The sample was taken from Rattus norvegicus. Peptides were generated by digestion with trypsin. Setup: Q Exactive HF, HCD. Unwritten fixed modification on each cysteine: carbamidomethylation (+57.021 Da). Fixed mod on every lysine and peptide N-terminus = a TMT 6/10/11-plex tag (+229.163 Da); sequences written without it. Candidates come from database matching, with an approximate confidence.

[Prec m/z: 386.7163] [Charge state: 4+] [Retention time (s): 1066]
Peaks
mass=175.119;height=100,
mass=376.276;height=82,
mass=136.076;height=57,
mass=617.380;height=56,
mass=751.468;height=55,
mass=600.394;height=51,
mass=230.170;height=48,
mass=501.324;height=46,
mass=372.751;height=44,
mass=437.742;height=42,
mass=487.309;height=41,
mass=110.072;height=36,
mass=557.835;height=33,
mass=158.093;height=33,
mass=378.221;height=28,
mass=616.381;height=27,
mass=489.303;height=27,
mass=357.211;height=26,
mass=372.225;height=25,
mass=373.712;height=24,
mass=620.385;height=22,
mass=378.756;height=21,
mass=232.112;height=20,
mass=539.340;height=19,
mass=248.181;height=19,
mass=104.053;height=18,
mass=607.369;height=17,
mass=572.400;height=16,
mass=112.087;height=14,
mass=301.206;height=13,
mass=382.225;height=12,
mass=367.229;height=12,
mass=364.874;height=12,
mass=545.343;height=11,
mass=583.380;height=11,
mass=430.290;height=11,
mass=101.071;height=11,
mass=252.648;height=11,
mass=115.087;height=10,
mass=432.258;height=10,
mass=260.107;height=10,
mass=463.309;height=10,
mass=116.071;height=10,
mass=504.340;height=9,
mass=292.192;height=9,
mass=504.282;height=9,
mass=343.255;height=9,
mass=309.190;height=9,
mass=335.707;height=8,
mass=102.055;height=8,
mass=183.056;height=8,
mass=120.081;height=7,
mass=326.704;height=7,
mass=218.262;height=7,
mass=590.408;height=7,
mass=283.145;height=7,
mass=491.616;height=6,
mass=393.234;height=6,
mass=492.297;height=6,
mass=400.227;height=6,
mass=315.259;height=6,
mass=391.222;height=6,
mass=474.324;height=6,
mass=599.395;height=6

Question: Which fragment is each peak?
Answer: 376.28 [y1], 539.34 [y2], 367.23 [b1], 252.65 [b2++], 617.38 [b3], 309.19 [b3++], 373.71 [b4++], 437.74 [b5++], 101.07 [imm(Q)], 102.06 [imm(E)], 104.05 [imm(M)], 110.07 [imm(H)], 136.08 [imm(Y)], 230.17 [intact tag]

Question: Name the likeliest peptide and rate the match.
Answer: HHLEQMYK
Confidence: almost certain